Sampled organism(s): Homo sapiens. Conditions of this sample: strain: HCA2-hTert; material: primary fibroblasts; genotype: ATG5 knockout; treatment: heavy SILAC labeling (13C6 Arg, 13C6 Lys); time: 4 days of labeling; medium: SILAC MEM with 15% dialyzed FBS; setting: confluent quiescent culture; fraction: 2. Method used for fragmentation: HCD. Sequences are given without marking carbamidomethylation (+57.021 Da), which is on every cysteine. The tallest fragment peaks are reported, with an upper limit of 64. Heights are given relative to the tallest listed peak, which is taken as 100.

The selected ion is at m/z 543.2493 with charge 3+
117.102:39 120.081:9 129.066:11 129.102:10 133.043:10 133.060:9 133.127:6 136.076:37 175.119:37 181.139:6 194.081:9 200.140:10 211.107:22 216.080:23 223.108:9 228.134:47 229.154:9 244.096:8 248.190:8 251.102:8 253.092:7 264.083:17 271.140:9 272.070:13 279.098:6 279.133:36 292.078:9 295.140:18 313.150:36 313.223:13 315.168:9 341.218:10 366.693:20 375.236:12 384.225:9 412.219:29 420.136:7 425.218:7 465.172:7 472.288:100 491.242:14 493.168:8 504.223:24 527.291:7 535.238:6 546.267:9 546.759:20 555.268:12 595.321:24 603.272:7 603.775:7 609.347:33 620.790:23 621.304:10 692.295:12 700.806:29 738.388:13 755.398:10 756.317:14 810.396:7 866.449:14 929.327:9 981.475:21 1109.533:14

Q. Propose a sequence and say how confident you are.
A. VQCMQDQEHPSIR (almost certain, 99%)

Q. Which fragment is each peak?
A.
175.119  y1
375.236  y3
472.288  y4
609.347  y5
738.388  y6
866.449  y7
981.475  y8
491.242  y8++
1109.533  y9
555.268  y9++
620.790  y10++
700.806  y11++
228.134  b2
425.218  y7-NH3++
546.267  y9-H2O++
546.759  y9-NH3++
692.295  y11-NH3++
756.317  y12-NH3++
211.107  b2-NH3
200.140  a2
264.083  int. CM-CO
292.078  int. CM
420.136  int. QCM
133.043  immonium C(cam)

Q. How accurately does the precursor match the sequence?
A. Against the calculated m/z of 543.2487, the error is +1.1 ppm.

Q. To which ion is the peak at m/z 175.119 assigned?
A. The signal at m/z 175.119 is annotated y1: the last residue (R), charge 1+.